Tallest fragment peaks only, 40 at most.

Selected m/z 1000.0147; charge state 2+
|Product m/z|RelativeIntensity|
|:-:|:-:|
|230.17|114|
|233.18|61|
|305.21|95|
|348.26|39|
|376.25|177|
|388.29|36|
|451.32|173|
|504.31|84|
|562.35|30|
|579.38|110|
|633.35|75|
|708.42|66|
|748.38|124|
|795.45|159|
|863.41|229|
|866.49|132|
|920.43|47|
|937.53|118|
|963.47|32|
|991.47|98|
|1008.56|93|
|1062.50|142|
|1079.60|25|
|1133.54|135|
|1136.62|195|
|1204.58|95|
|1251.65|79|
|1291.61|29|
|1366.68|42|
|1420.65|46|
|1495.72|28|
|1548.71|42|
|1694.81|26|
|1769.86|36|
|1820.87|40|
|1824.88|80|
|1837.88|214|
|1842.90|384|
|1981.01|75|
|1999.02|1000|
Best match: [TMTpro]-AQEDDGAAAASEQK[TMTpro] (99%)
Precursor error: -0.1 ppm; Share of listed intensity explained: 78%; Bonds covered: 13 of 13; Taxon: Python bivittatus; Observed mass: 1998.015 Da; Residues whose order the peaks leave open: none
Peak annotations:
| m/z | ion |
|---|---|
| 305.21 | whole tag |
| 348.26 | a1 |
| 376.25 | b1 |
| 451.32 | y1 |
| 504.31 | b2 |
| 562.35 | y2-NH3 |
| 579.38 | y2 |
| 633.35 | b3 |
| 708.42 | y3 |
| 748.38 | b4 |
| 795.45 | y4 |
| 863.41 | b5 |
| 866.49 | y5 |
| 920.43 | b6 |
| 937.53 | y6 |
| 963.47 | a7 |
| 991.47 | b7 |
| 1008.56 | y7 |
| 1062.50 | b8 |
| 1079.60 | y8 |
| 1133.54 | b9 |
| 1136.62 | y9 |
| 1204.58 | b10 |
| 1251.65 | y10 |
| 1291.61 | b11 |
| 1366.68 | y11 |
| 1420.65 | b12 |
| 1495.72 | y12 |
| 1548.71 | b13 |
| 1999.02 | p |

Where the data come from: The sample analysed here came from Python bivittatus. Recorded for this sample: material: heart ventricle tissue; mixed: pooled feeding timepoints (TMT multiplex). The proteins underwent trypsin digestion. The spectra were recorded on Q Exactive HF-X. Where isotope peaks gave a fragment's charge, it was converted to its singly charged m/z.